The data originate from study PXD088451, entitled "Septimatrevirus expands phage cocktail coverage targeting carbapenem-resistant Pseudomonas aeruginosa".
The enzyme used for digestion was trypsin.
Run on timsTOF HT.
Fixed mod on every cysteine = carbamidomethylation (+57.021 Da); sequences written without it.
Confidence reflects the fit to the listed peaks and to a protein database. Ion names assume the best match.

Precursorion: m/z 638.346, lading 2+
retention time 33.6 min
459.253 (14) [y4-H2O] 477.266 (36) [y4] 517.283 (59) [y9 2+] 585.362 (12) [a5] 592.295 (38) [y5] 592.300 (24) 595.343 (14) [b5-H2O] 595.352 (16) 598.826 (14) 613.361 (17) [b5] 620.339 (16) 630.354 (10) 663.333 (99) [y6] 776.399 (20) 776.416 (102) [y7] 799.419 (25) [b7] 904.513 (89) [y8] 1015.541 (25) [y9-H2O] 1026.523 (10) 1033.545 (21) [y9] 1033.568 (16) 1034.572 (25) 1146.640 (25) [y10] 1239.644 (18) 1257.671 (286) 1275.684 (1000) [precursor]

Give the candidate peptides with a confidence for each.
{"ELEKLADQTTK": "very strong, 99%"}

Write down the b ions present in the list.
b5 and b7.

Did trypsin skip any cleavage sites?
The number of missed sites is 1: after K4.

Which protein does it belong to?
Internal (Core) protein (A0A6M4B765, Pseudomonas phage), residues 376 to 386.